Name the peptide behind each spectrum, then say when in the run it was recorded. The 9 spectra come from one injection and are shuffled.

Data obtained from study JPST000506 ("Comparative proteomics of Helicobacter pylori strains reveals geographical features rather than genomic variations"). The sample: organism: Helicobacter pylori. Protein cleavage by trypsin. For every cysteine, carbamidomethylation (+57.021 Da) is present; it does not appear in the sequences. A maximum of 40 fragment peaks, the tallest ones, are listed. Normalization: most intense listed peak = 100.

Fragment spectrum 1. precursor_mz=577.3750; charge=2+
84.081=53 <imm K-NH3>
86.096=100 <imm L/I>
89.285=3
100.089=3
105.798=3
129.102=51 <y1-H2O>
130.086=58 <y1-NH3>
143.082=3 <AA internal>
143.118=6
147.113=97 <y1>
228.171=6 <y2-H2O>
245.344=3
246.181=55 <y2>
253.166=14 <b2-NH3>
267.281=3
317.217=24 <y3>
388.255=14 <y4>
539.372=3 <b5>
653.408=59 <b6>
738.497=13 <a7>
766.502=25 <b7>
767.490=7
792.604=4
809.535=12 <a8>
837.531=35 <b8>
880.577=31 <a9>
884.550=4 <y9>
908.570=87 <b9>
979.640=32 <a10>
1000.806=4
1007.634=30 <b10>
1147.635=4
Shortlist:
* LRGVLNIAAVK (secure, 99%)
RT (min): 8.4

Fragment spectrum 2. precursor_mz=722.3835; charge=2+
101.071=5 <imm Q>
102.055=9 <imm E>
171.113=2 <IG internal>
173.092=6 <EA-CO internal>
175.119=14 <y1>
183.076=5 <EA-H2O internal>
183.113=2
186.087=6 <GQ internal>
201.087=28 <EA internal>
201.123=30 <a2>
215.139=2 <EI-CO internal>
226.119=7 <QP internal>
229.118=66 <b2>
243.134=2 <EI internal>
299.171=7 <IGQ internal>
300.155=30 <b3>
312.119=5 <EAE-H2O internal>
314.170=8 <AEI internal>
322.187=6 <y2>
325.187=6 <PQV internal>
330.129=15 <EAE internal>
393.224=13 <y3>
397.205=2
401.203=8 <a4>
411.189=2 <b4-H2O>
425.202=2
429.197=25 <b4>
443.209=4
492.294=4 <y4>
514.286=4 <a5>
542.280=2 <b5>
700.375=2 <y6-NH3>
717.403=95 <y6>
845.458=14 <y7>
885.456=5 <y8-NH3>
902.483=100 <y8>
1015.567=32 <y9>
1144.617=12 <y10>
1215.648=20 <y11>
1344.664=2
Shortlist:
* VEAEIGQPQVAFR (secure, 99%)
RT (min): 27.1

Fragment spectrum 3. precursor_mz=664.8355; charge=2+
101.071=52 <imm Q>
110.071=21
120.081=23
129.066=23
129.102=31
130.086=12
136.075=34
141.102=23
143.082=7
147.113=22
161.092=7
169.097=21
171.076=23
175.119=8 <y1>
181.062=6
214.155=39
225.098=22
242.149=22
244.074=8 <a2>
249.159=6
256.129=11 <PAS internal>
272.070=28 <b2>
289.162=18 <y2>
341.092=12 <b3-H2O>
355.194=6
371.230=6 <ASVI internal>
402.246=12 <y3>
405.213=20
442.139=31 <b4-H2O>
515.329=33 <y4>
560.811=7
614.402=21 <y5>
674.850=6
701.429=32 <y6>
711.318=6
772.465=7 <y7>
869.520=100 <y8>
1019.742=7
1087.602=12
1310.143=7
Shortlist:
* [Gln->pyro-Glu]-QCSTPASVIINR (secure, 99%)
RT (min): 41.1

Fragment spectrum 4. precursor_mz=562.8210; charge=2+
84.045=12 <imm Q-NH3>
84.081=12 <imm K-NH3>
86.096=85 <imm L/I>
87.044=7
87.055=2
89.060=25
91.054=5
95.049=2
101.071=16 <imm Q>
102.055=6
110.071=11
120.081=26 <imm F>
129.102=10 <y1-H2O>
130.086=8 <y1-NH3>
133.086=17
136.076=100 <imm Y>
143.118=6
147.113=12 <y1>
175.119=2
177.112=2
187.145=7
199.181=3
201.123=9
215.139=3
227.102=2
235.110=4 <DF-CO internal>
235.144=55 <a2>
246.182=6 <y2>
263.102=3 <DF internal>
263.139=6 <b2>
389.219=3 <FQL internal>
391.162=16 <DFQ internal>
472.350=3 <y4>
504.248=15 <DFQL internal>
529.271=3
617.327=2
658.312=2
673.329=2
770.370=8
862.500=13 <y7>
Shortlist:
* YVDFQLIVK (probable, 95%)
RT (min): 114.1

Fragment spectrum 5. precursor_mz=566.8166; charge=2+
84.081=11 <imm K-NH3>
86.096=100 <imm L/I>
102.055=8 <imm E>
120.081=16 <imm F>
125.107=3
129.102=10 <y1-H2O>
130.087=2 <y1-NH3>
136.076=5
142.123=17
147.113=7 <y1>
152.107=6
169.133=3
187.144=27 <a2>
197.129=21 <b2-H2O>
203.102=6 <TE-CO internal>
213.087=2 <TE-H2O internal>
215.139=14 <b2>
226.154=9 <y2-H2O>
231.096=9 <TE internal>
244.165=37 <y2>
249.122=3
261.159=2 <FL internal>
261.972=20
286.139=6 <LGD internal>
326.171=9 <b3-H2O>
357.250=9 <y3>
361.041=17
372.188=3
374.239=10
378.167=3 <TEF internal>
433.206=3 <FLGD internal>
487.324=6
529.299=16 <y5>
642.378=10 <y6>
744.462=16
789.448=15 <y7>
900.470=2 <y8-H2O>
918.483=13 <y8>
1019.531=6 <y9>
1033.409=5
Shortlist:
* LTEFLGDLPK (secure, 99%)
RT (min): 97.2

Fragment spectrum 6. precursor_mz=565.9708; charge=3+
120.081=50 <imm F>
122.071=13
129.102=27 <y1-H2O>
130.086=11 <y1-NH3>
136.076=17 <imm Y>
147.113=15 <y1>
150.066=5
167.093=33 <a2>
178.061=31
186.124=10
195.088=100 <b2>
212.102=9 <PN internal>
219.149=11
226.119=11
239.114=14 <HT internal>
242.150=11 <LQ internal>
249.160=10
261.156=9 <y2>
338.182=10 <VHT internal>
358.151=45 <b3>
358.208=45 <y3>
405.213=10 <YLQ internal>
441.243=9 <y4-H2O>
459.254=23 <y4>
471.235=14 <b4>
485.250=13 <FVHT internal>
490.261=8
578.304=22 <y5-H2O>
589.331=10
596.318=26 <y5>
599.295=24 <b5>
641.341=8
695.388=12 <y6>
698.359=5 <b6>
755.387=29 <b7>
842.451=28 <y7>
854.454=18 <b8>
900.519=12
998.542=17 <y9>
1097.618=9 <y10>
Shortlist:
* GHYLQVGVFVHTPNK (secure, 99%)
RT (min): 19.9

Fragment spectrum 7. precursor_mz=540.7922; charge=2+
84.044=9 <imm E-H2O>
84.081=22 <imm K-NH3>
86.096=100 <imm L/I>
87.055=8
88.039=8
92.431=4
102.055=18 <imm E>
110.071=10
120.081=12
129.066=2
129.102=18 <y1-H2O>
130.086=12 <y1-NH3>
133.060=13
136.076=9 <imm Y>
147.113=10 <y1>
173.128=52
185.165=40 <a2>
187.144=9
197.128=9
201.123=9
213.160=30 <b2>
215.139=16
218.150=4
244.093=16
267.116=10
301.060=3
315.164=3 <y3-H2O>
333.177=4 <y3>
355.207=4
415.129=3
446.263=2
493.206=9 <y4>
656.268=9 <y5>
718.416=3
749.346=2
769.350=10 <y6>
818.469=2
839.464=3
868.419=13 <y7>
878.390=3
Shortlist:
* VLVLYCEGK (secure, 99%)
RT (min): 3.9

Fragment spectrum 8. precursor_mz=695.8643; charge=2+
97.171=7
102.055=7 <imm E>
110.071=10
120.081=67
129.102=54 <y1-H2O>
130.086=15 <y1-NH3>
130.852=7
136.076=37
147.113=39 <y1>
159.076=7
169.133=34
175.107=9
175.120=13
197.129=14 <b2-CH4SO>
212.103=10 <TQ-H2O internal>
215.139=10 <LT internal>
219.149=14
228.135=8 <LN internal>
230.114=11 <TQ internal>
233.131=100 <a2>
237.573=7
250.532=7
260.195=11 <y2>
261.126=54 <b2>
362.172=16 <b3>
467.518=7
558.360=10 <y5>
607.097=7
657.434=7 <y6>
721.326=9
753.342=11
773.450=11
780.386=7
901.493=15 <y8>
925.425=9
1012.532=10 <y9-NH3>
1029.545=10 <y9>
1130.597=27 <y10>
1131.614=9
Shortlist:
* M[Oxidation]LTQEDVLNALK (secure, 99%)
RT (min): 111.6

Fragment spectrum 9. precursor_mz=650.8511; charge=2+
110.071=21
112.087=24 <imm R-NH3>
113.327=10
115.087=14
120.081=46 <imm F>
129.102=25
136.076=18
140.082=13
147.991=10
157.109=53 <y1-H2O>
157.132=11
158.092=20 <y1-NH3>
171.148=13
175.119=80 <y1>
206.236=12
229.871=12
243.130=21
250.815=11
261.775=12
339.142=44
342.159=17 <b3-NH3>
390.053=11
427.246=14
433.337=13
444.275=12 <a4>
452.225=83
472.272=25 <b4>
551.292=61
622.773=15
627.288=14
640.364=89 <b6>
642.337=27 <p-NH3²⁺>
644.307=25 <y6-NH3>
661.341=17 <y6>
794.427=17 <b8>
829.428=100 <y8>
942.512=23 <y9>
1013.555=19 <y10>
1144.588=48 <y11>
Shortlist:
* RMALPAPGFNAR (secure, 99%)
RT (min): 4.7